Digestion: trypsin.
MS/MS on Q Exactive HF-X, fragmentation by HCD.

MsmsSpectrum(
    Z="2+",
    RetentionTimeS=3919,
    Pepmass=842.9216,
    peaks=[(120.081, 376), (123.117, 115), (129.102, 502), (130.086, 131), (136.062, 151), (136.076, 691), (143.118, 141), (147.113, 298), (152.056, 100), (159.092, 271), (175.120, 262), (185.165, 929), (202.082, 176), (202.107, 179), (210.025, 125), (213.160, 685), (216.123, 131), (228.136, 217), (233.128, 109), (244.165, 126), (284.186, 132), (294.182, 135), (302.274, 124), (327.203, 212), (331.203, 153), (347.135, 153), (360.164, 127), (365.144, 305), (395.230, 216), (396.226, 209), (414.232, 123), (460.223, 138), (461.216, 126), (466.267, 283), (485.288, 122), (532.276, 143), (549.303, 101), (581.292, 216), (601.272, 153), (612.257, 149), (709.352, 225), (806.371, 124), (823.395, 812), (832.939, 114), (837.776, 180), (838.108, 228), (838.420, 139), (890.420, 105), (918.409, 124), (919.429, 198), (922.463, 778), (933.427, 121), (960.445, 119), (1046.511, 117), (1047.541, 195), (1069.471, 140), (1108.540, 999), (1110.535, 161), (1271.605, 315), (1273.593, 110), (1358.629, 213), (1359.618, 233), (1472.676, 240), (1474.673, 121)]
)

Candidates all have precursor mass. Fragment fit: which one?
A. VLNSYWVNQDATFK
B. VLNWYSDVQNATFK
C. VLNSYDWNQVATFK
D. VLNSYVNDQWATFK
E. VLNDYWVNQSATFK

A, VLNSYWVNQDATFK. Matches (b and y ions) = 15 for A, 9 for B, 11 for C, 11 for D and 8 for E.

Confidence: 99%
Assigned peaks:
m/z 120.081: Imm-F
m/z 129.102: y1-H2O
m/z 130.086: y1-NH3
m/z 136.076: Imm-Y
m/z 147.113: y1
m/z 159.092: Imm-W
m/z 185.165: a2
m/z 202.082: int(NS)
m/z 213.160: b2
m/z 228.136: int(LN)
m/z 294.182: y2
m/z 327.203: b3
m/z 347.135: int(NSY-H2O)
m/z 365.144: int(NSY)
m/z 395.230: y3
m/z 396.226: b4-H2O
m/z 414.232: b4
m/z 466.267: y4
m/z 581.292: y5
m/z 709.352: y6
m/z 806.371: y7-NH3
m/z 823.395: y7
m/z 922.463: y8
m/z 1108.540: y9
m/z 1271.605: y10
m/z 1273.593: b11-NH3
m/z 1358.629: y11
m/z 1472.676: y12